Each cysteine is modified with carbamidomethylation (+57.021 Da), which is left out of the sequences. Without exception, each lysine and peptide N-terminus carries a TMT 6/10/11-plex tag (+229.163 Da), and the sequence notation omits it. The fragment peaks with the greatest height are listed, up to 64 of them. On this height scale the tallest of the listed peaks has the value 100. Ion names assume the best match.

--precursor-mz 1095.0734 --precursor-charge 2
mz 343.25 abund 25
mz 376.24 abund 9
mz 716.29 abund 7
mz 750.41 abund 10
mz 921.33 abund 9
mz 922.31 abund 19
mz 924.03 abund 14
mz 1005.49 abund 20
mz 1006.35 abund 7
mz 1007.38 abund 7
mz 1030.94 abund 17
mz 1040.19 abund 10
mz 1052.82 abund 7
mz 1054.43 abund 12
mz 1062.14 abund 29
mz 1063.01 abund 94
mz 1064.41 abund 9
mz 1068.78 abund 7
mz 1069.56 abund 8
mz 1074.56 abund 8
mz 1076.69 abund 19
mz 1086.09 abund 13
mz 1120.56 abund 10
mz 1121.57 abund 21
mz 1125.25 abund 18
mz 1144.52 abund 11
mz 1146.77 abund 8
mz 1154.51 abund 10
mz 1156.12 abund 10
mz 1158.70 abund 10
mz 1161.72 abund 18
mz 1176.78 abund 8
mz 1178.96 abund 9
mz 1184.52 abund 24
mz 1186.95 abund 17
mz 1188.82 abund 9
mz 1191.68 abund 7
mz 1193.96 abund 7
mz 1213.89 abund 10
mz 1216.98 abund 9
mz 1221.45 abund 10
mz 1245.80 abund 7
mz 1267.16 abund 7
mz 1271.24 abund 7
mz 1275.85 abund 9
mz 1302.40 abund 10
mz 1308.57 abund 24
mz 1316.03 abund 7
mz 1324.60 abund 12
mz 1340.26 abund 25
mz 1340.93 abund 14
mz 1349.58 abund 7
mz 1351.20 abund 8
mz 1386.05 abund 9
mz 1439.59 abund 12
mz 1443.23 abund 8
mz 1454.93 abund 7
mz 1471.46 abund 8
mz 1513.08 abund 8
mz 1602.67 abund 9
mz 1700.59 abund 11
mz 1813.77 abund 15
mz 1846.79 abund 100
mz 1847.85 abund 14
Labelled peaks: 376.24 (y1+); 716.29 (y4+); 1005.49 (y6+); 1120.56 (y7+); 1221.45 (y8+); 1308.57 (y9+); 1439.59 (y10+); 1602.67 (y11+); 1846.79 (y13+); 924.03 (y13++); 343.25 (b1+); 750.41 (b4+); 1069.56 (b7+); 1184.52 (b8+); 1700.59 (b12+); 1813.77 (b13+); 1086.09 (p-H2O++); 1006.35 (y6+ 13C); 1847.85 (y13+ 13C)
Rank 1: IPFYMSTDCENLLK
Posterior probability: 99%
PTMs: only the fixed ones | Monoisotopic mass: 2188.1314 Da | Mass error: +0.4 ppm | Cleavages seen: 10 of 13 | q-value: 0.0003 | Order taken from the database: P2-F3, C9-E10, N11-L12

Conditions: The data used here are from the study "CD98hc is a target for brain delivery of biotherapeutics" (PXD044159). Biological source: Homo sapiens. Cleaved with trypsin. Precursors were fragmented using CID; instrument: Orbitrap Fusion. Fragment masses are of low resolution, good to about 0.5 m/z.